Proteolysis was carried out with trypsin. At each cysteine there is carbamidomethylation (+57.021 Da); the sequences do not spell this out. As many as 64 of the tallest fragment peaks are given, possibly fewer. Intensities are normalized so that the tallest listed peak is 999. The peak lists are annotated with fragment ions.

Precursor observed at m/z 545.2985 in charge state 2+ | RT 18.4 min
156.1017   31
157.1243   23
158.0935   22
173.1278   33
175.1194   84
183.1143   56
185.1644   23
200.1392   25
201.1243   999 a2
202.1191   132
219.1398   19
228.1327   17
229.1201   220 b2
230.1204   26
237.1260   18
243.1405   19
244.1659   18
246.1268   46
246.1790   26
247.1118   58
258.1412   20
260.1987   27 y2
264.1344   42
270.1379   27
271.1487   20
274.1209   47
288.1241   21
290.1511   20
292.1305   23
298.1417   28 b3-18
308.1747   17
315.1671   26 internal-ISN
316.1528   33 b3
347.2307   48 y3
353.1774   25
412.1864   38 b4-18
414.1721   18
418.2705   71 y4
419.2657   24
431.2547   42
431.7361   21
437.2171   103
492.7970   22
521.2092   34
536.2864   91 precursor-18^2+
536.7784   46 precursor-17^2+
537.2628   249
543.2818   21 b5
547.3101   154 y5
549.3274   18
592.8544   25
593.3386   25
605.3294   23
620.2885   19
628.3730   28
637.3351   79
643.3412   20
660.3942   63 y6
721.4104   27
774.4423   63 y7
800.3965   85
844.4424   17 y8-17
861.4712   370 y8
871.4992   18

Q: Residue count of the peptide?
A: 10 amino acid residues.

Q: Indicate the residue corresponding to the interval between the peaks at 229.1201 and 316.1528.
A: The peaks are 87.0327 apart, matching serine (S) with residue mass 87.0320.

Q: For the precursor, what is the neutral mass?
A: Neutral mass = 2 × (m/z − 1.00728) = 1088.582 Da.

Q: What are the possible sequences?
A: DISNIEASIK
Posterior probability: 90%

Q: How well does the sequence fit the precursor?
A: Calculated m/z: 545.2930; error: +10.2 ppm.